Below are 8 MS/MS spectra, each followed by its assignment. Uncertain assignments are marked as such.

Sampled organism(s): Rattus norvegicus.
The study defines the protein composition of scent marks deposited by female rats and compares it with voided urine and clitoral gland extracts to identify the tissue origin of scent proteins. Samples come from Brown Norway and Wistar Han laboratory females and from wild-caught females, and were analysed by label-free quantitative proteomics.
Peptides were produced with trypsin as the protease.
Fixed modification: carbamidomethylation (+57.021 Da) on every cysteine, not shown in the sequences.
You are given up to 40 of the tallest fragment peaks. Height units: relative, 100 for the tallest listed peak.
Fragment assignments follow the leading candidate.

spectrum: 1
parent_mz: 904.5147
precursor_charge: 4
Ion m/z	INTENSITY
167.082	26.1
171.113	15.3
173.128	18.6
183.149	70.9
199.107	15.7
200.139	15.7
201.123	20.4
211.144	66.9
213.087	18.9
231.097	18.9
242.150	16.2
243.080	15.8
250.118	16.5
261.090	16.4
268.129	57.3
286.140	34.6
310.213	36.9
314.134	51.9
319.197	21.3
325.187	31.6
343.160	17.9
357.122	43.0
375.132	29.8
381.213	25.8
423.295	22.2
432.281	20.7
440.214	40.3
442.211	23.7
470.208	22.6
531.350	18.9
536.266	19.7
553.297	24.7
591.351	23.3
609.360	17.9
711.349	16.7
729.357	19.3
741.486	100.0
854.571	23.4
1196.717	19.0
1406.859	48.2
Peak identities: 319.197 is y3 | 432.281 is y4 | 531.350 is y5 | 741.486 is y7 | 854.571 is y8 | 1196.717 is y11 | 1406.859 is y13 | 261.090 is b2 | 375.132 is b3 | 729.357 is b6 | 200.139 is y2-H2O | 201.123 is y2-NH3 | 243.080 is b2-H2O | 357.122 is b3-H2O | 470.208 is b4-H2O | 711.349 is b6-H2O | 268.129 is int. PTS-H2O | 286.140 is int. PTS | 310.213 is int. VPL | 325.187 is int. PLN | 343.160 is int. LND | 423.295 is int. IPIV | 440.214 is int. PLND | 553.297 is int. PLNDI | 609.360 is int. PLPTSL
Rank 1: EMNIQLLQTVTETVPLPTSLPLNDIIPIVLTAK - 90%
Mods: none | Formula: C164H280N38O50S | Explained intensity: 63%

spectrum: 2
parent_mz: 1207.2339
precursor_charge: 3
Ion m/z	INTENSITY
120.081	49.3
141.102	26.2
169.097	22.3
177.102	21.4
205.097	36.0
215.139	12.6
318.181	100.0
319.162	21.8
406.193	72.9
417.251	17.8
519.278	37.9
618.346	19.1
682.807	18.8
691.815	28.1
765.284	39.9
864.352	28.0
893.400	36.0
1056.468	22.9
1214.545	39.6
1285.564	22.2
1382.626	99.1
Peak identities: 319.162 is y3 | 406.193 is y4 | 519.278 is y5 | 618.346 is y6 | 893.400 is y8 | 1056.468 is y9 | 1214.545 is y11 | 1285.564 is y12 | 1382.626 is y13 | 691.815 is y13^2 | 205.097 is b2 | 318.181 is b3 | 417.251 is b4 | 682.807 is y13-H2O^2 | 177.102 is a2 | 141.102 is int. PA-CO | 169.097 is int. PA | 215.139 is int. TL | 120.081 is immonium F
Rank 1: GFIVFNNDDWDLSTTLQTGLPAGTYCDVISGDK - 90%
Mods: only the fixed ones | Formula: C160H239N39O55S | Explained intensity: 91%

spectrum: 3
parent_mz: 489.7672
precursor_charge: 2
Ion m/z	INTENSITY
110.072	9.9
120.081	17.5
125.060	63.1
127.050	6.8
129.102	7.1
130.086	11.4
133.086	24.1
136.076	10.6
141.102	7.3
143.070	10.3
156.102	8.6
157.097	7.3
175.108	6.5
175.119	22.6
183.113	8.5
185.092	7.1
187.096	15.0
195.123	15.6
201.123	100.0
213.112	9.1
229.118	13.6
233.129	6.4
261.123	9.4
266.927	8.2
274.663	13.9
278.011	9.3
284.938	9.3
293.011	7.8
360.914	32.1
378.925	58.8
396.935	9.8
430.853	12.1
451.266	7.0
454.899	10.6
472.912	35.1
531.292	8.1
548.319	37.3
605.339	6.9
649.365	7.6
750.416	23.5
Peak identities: 175.119 is y1 | 451.266 is y3 | 548.319 is y4 | 274.663 is y4^2 | 649.365 is y5 | 750.416 is y6 | 229.118 is b2 | 531.292 is y4-NH3 | 201.123 is a2 | 136.076 is immonium Y
Rank 1: DLTTPYIR - 99%
Mods: none | Formula: C44H71N11O14 | Explained intensity: 35%

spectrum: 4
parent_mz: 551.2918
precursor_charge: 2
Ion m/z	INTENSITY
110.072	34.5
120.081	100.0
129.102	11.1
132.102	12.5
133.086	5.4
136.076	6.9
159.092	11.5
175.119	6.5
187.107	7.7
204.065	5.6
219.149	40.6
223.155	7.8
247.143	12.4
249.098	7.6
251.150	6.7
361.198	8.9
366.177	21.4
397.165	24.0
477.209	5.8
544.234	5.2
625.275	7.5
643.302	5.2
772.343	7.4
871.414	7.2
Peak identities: no assignments
Rank 1: unknown

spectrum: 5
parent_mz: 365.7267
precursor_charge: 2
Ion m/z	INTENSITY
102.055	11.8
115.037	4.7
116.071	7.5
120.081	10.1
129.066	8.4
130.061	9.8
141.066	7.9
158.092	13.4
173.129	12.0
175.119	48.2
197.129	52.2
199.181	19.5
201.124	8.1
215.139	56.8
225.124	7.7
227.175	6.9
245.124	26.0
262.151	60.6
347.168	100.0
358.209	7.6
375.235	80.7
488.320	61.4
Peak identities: no assignments
Rank 1: no peptide assigned

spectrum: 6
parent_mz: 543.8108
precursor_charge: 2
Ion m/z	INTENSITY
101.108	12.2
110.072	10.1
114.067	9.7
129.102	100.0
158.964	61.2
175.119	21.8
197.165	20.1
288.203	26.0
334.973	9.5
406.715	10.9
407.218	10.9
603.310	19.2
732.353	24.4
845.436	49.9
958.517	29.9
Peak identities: 175.119 is y1 | 288.203 is y2 | 603.310 is y5 | 732.353 is y6 | 845.436 is y7 | 958.517 is y8 | 101.108 is a1
Rank 1: KLLEGEEIR - 99%
Mods: none | Formula: C47H83N13O16 | Explained intensity: 44%

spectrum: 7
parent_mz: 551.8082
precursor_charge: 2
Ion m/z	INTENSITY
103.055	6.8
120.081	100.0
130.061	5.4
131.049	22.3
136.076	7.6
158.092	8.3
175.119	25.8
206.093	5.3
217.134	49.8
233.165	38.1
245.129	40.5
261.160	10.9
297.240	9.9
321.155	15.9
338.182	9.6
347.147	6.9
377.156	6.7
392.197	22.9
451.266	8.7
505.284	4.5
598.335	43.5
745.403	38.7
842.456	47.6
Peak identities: 175.119 is y1 | 338.182 is y2 | 451.266 is y3 | 598.335 is y4 | 745.403 is y5 | 842.456 is y6 | 261.160 is b2 | 505.284 is b4 | 158.092 is y1-NH3 | 321.155 is y2-NH3 | 233.165 is a2 | 217.134 is int. FP-CO | 245.129 is int. FP | 392.197 is int. FPF | 120.081 is immonium F | 136.076 is immonium Y
Rank 1: IFPFFIYR - 95%
Mods: none | Formula: C59H79N11O10 | Explained intensity: 88%

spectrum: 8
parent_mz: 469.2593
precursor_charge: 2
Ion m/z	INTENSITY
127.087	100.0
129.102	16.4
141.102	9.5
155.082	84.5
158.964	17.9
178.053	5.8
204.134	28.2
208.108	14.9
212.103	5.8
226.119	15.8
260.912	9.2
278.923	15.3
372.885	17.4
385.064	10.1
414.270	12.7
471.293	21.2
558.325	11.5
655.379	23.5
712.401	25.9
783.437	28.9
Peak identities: 204.134 is y2 | 414.270 is y4 | 471.293 is y5 | 558.325 is y6 | 655.379 is y7 | 712.401 is y8 | 783.437 is y9 | 155.082 is b2 | 226.119 is b3 | 129.102 is y1-H2O | 208.108 is b3-H2O | 127.087 is a2
Rank 1: GPAGPSGPIGK - 99%
Mods: none | Formula: C41H68N12O13 | Explained intensity: 81%